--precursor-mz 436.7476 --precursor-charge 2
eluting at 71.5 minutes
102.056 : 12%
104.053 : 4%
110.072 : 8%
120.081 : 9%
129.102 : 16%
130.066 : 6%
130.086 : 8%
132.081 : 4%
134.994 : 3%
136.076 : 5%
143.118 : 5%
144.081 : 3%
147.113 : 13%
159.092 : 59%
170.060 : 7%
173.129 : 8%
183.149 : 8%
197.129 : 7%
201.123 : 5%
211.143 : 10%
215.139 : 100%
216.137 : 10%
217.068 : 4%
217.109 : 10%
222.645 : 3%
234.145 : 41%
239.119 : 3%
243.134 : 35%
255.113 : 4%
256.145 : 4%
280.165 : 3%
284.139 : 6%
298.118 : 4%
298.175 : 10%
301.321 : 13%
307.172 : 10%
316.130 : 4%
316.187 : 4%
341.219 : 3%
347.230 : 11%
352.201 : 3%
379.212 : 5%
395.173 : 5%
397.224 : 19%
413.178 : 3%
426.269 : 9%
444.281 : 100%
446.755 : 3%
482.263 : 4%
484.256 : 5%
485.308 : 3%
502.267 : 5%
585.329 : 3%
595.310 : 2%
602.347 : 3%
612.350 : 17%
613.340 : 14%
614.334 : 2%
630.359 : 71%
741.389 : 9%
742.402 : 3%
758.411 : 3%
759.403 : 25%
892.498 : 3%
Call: LEWPLSK
ID confidence: almost certain
Share of listed intensity explained: 81% | Backbone bonds with an ion: 6 of 6 | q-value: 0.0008 | Protein: Glyoxalase domain-containing protein 4 (Glod4, Q9CPV4) | Residues whose order the peaks leave open: none
Assignments: 102.056 is E immonium | 129.102 is y1-H2O+ | 130.086 is y1-NH3+ | 147.113 is y1+ | 159.092 is W immonium | 173.129 is internal-LS-CO | 183.149 is internal-PL-CO | 201.123 is internal-LS | 211.143 is internal-PL | 215.139 is a2+ | 216.137 is y2-H2O+ | 222.645 is y4++ | 234.145 is y2+ | 243.134 is b2+ | 256.145 is internal-WP-CO | 280.165 is internal-PLS-H2O | 284.139 is internal-WP | 298.118 is internal-EW-H2O | 298.175 is internal-PLS | 307.172 is y5-NH3++ | 316.130 is internal-EW | 347.230 is y3+ | 397.224 is internal-WPL | 426.269 is y4-H2O+ | 444.281 is y4+ | 484.256 is internal-WPLS | 612.350 is y5-H2O+ | 613.340 is y5-NH3+ | 630.359 is y5+ | 741.389 is y6-H2O+ | 759.403 is y6+

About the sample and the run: The sample under study is from Mus musculus. Conditions of this sample: strain: C57BL/10J; extract: SDS lysate, MED FASP LysC and trypsin digest. Digestion protease: trypsin. How were the spectra acquired? On Q Exactive HF, using HCD.